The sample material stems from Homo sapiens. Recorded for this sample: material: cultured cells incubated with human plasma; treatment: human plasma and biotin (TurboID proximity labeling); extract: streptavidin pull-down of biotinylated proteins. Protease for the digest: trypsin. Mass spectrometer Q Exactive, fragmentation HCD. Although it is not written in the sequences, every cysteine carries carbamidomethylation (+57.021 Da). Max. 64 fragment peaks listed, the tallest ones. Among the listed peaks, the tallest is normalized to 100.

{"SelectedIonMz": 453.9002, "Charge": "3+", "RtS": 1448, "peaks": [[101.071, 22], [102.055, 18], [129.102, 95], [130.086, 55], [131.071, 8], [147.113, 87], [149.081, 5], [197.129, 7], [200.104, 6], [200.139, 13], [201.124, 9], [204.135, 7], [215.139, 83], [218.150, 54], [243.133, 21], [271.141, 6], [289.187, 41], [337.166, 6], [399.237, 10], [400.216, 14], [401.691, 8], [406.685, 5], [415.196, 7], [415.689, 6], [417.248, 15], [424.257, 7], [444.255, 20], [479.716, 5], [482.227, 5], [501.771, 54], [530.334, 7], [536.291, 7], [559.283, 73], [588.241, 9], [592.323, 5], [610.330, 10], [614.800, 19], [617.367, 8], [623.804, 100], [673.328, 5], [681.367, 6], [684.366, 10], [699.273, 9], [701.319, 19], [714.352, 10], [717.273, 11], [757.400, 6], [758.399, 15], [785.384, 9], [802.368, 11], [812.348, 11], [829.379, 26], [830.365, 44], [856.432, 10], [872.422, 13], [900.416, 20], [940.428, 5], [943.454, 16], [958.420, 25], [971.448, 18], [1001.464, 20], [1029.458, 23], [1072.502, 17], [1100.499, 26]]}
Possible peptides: {"LEDDRNSLQAAK": "near certain, 99%"}
Error: -0.2 ppm; Bonds covered: 10 of 11
Assignments: y11++ at 623.804; y1-H2O+ at 129.102; y1+ at 147.113; a2+ at 215.139; y10++ at 559.283; y1-NH3+ at 130.086; y2+ at 218.150; y9++ at 501.771; b7+ at 830.365; y3+ at 289.187; imm(Q) at 101.071; b2+ at 243.133; y8++ at 444.255; y11-H2O++ at 614.800; imm(E) at 102.055; b8+ at 943.454; y4+ at 417.248; y4-NH3+ at 400.216; y2-H2O+ at 200.139; b7-H2O+ at 812.348; a7+ at 802.368; y4-H2O+ at 399.237; y2-NH3+ at 201.124; y6+ at 617.367; y5+ at 530.334; b7++ at 415.689; internal QA at 200.104; internal QAA at 271.141; b7-H2O++ at 406.685